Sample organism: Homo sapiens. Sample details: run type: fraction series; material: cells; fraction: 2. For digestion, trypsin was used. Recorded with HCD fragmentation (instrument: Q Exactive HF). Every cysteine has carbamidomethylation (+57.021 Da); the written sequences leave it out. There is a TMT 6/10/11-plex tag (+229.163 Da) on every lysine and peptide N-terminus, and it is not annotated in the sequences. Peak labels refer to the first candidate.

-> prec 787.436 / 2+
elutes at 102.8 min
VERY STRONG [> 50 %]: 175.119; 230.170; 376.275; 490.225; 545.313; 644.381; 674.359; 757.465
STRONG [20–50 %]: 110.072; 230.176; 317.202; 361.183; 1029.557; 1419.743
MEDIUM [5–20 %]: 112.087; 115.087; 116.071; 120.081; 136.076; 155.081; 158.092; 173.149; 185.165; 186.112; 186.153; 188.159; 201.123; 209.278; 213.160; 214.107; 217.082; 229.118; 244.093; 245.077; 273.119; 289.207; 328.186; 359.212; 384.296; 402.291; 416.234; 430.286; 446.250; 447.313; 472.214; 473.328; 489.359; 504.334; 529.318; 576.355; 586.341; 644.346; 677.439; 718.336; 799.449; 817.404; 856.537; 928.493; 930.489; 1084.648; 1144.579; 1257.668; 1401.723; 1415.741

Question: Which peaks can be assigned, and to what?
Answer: [(175.119, "y1+ +R"), (361.183, "y3+ +AD"), (490.225, "y4+ +E"), (718.336, "y6+ +LD"), (817.404, "y7+ +V"), (930.489, "y8+ +L"), (1029.557, "y9+ +V"), (1144.579, "y10+ +D"), (1257.668, "y11+ +L"), (317.202, "b1+ +S"), (430.286, "b2+ +L"), (545.313, "b3+ +D"), (644.381, "b4+ +V"), (757.465, "b5+ +L"), (856.537, "b6+ +V"), (1084.648, "b8+ +LD"), (158.092, "y1-NH3+"), (273.119, "y2-NH3+"), (472.214, "y4-H2O+"), (289.207, "a1+"), (402.291, "a2+"), (185.165, "internal-VL-CO"), (201.123, "internal-LD-CO"), (213.160, "internal-VL"), (217.082, "internal-DE-CO"), (229.118, "internal-LD"), (245.077, "internal-DE"), (328.186, "internal-LDV"), (112.087, "imm(R-NH3)"), (230.170, "whole tag")]

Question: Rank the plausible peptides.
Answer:
1. SLDVLVLDEADR | firm

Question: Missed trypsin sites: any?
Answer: None present.